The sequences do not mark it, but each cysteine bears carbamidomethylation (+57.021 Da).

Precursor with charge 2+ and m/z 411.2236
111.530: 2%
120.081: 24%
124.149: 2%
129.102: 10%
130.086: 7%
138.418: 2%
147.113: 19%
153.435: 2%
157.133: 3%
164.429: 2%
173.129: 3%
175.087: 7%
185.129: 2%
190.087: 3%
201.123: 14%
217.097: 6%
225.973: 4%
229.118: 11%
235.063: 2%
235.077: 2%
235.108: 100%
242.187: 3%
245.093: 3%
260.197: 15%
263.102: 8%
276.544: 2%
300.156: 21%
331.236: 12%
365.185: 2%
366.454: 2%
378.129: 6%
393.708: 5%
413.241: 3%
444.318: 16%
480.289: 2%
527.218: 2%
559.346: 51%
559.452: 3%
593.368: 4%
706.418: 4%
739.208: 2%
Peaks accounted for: 120.081 (F immonium), 129.102 (y1-18), 130.086 (y1-17), 147.113 (y1), 157.133 (int LA-28), 185.129 (int LA), 201.123 (int DL-28), 229.118 (int DL), 235.108 (a2), 242.187 (y2-18), 245.093 (b2-18), 260.197 (y2), 263.102 (b2), 300.156 (int DLA), 331.236 (y3), 378.129 (b3), 413.241 (int DLAL), 444.318 (y4), 559.346 (y5), 706.418 (y6)
Peptide call: DFDLALK
Assignment confidence: 99%
Other possibilities: none found
Modifications: none; Error: -0.5 ppm; Intensity explained: 85%; Bonds covered: 6 of 6; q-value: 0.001; Neutral mass: 820.433 Da; Residues the ladder does not order: none

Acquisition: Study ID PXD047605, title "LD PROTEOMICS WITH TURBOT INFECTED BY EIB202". Sample source (organism): Scophthalmus maximus. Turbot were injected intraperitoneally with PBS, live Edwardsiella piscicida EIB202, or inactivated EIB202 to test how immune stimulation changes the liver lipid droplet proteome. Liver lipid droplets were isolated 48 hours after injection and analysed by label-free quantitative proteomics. The sample: material: liver lipid droplets; time: 48 hours post-injection; treatment: PBS injection (control). Protease for the digest: trypsin. Fragmentation was carried out by HCD, with Q Exactive HF as the instrument.